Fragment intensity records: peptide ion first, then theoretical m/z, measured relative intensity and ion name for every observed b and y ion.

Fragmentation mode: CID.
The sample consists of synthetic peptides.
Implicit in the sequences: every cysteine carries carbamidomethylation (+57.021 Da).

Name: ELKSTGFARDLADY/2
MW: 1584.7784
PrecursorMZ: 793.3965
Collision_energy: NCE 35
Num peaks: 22
297.108 5 y_2
458.261 2 b_4
481.229 3 y_4
553.285 5 b_10²⁺
559.309 5 b_5
596.256 3 y_5
609.828 5 b_11²⁺
616.330 3 b_6
645.346 3 b_12²⁺
672.333 30 y_12²⁺
702.859 100 b_13²⁺
728.875 27 y_13²⁺
752.357 8 y_6
763.398 11 b_7
823.394 9 y_7
970.463 6 y_8
990.537 5 b_9
1027.484 21 y_9
1105.564 9 b_10
1128.532 12 y_10
1215.564 35 y_11
1289.685 2 b_12

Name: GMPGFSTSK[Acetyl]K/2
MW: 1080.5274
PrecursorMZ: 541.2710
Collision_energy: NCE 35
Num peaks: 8
189.069 1 b_2
447.240 100 y_8²⁺
490.212 2 b_5
512.760 1 y_9²⁺
592.330 2 y_5
796.420 1 y_7
893.473 7 y_8
935.429 1 b_9

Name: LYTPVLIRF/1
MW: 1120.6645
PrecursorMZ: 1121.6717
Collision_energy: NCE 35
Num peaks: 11
322.187 4 y_2
435.271 18 y_3
475.255 8 b_4
548.355 4 y_4
574.324 13 b_5
687.408 19 b_6
744.477 59 y_6
800.492 6 b_7
845.524 6 y_7
956.593 100 b_8
1008.588 28 y_8

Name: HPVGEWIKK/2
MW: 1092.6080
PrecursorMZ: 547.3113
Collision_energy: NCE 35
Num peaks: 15
235.119 26 b_2
275.208 4 y_2
334.187 1 b_3
388.292 1 y_3
474.259 7 b_8²⁺
478.782 100 y_8²⁺
520.251 18 b_5
574.371 6 y_4
703.414 1 y_5
706.331 3 b_6
760.435 21 y_6
819.415 17 b_7
859.504 34 y_7
947.510 12 b_8
956.556 29 y_8

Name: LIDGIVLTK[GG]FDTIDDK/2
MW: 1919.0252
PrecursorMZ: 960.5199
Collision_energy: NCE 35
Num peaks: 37
342.202 4 b_3
377.167 17 y_3
399.224 16 b_4
490.251 7 y_4
512.308 15 b_5
548.269 2 y_8²⁺
591.298 35 y_5
598.793 4 y_9²⁺
611.376 35 b_6
655.335 5 y_10²⁺
704.870 9 y_11²⁺
706.325 38 y_6
715.898 1 b_12²⁺
724.460 15 b_7
761.412 3 y_12²⁺
772.440 2 b_13²⁺
789.922 21 y_13²⁺
825.508 16 b_8
829.954 3 b_14²⁺
847.436 46 y_14²⁺
853.394 71 y_7
887.467 3 b_15²⁺
903.978 45 y_15²⁺
1067.646 22 b_9
1095.532 49 y_8
1196.579 92 y_9
1214.714 11 b_10
1309.663 100 y_10
1329.741 18 b_11
1408.732 81 y_11
1430.789 6 b_12
1521.816 3 y_12
1543.873 13 b_13
1578.837 2 y_13
1658.900 13 b_14
1693.864 6 y_14
1773.927 3 b_15

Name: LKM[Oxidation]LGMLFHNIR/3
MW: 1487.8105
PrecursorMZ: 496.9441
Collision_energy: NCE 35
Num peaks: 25
175.119 5 y_1
242.186 10 b_2
251.657 1 b_4²⁺
270.156 11 y_4²⁺
288.203 3 y_2
343.690 10 y_5²⁺
389.222 5 b_3
400.232 7 y_6²⁺
402.246 15 y_3
465.753 6 y_7²⁺
475.764 41 b_8²⁺
539.305 21 y_4
544.293 5 b_9²⁺
550.805 22 y_9²⁺
559.327 2 b_5
601.315 4 b_10²⁺
624.323 100 y_10²⁺
657.857 3 b_11²⁺
686.373 14 y_5
688.370 8 y_11²⁺
690.368 5 b_6
799.457 5 y_6
803.452 6 b_7
950.520 2 b_8
987.519 2 y_8

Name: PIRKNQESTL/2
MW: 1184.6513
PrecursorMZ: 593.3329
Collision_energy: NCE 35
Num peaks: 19
211.144 8 b_2
233.150 8 y_2
320.182 3 y_3
367.245 6 b_3
369.224 8 b_6²⁺
433.746 17 b_7²⁺
449.224 3 y_4
477.262 59 b_8²⁺
488.265 4 y_8²⁺
495.340 16 b_4
527.786 100 b_9²⁺
544.807 10 y_9²⁺
577.283 4 y_5
609.383 14 b_5
737.442 14 b_6
819.421 3 y_7
866.484 27 b_7
953.516 4 b_8
975.522 13 y_8

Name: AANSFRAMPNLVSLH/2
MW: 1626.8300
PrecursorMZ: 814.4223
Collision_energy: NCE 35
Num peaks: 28
269.161 5 y_2
356.193 20 y_3
455.261 8 y_4
530.753 6 b_10²⁺
568.345 3 y_5
569.313 2 y_10²⁺
587.295 22 b_11²⁺
636.830 8 b_12²⁺
642.848 4 y_11²⁺
647.326 7 b_6
680.346 9 b_13²⁺
682.388 2 y_6
686.364 3 y_12²⁺
718.363 8 b_7
736.888 2 b_14²⁺
743.385 8 y_13²⁺
778.904 3 y_14²⁺
779.441 38 y_7
849.404 76 b_8
910.482 4 y_8
946.456 2 b_9
981.519 5 y_9
1060.499 13 b_10
1137.620 3 y_10
1173.583 22 b_11
1272.652 73 b_12
1359.684 24 b_13
1472.768 100 b_14

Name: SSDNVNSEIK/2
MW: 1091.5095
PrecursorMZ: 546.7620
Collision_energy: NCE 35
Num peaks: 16
175.071 8 b_2
260.197 17 y_2
290.098 5 b_3
389.239 7 y_3
404.141 10 b_4
459.730 13 y_8²⁺
476.271 26 y_4
503.210 46 b_5
590.314 100 y_5
617.253 6 b_6
689.383 26 y_6
704.285 3 b_7
803.426 27 y_7
833.327 13 b_8
918.453 50 y_8
946.411 15 b_9

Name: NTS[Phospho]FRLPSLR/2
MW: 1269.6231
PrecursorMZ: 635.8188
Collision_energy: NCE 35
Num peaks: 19
216.098 1 b_2
288.203 5 y_2
293.190 1 y_5²⁺
371.240 15 y_6²⁺
375.235 3 y_3
383.096 3 b_3
444.774 100 y_7²⁺
448.705 2 b_7²⁺
472.288 72 y_4
528.273 51 y_8²⁺
530.165 38 b_4
578.797 97 y_9²⁺
585.372 32 y_5
686.266 12 b_5
741.473 2 y_6
799.350 35 b_6
888.541 4 y_7
1055.540 3 y_8
1096.519 4 b_9

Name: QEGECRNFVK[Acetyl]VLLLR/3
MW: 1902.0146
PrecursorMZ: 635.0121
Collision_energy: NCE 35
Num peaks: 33
258.108 6 b_2
288.203 20 y_2
307.223 2 y_5²⁺
392.276 21 y_6²⁺
401.287 59 y_3
437.677 3 b_7²⁺
441.810 17 y_7²⁺
444.173 5 b_4
511.211 14 b_8²⁺
514.371 68 y_4
515.345 25 y_8²⁺
560.746 15 b_9²⁺
572.366 5 y_9²⁺
604.203 11 b_5
613.440 100 y_5
645.798 8 b_10²⁺
650.417 13 y_10²⁺
695.333 25 b_11²⁺
730.432 58 y_11²⁺
751.875 52 b_12²⁺
760.304 3 b_6
783.545 87 y_6
794.953 6 y_12²⁺
808.417 16 b_13²⁺
823.464 81 y_13²⁺
864.959 21 b_14²⁺
874.347 3 b_7
882.614 17 y_7
887.985 10 y_14²⁺
1021.416 14 b_8
1029.682 2 y_8
1120.484 29 b_9
1143.725 2 y_9

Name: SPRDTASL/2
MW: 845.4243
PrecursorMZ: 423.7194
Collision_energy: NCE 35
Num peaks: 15
132.102 18 y_1
219.134 68 y_2
290.171 4 y_3
314.656 4 b_6²⁺
331.677 5 y_6²⁺
341.193 4 b_3
358.172 24 b_7²⁺
380.203 4 y_7²⁺
391.219 9 y_4
456.220 4 b_4
506.246 1 y_5
557.268 8 b_5
628.305 100 b_6
662.347 3 y_6
715.337 92 b_7